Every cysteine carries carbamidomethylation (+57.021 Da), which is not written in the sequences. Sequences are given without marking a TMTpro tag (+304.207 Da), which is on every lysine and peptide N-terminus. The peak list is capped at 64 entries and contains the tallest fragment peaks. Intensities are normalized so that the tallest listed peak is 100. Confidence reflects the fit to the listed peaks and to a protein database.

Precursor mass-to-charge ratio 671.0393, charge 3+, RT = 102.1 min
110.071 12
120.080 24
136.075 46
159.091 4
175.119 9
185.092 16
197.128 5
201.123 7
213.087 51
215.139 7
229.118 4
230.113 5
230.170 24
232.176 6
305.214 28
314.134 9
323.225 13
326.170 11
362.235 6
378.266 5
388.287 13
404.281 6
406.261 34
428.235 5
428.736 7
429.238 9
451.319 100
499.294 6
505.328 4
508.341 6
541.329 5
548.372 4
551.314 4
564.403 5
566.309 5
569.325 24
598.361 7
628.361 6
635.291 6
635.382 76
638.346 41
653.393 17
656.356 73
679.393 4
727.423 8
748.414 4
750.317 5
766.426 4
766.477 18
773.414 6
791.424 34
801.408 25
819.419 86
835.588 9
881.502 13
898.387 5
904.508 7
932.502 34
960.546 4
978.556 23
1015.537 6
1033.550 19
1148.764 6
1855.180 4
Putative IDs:
  TYSYLTPDLW[Oxidation]K (probable, 90%)
Modifications: oxidation on W10
Precursor mass error: +0.1 ppm
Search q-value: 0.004
From protein: Small ribosomal subunit protein uS5 (Rps2, P25444)
Residues: 247-257
Peak identities: 451.319 is y1, 653.393 is y2, 766.477 is y3, 881.502 is y4, 978.556 is y5, 406.261 is b1, 569.325 is b2, 656.356 is b3, 819.419 is b4, 932.502 is b5, 1033.550 is b6, 635.382 is y2-H2O, 960.546 is y5-H2O, 551.314 is b2-H2O, 638.346 is b3-H2O, 801.408 is b4-H2O, 1015.537 is b6-H2O, 378.266 is a1, 541.329 is a2, 628.361 is a3, 791.424 is a4, 904.508 is a5, 185.092 is internal PD-CO, 197.128 is internal LT-H2O, 201.123 is internal DL-CO, 213.087 is internal PD, 215.139 is internal LT, 229.118 is internal DL, 314.134 is internal TPD, 326.170 is internal PDL, 136.075 is Imm-Y, 159.091 is Imm-W, 305.214 is tag ion

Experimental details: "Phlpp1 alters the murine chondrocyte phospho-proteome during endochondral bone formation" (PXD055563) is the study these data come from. The specimen is from Mus musculus. Sample conditions: material: chondrocytes; extract: total protein (unenriched); fraction: 01. Digest: trypsin. Measurements were performed with Orbitrap Fusion Lumos as the instrument.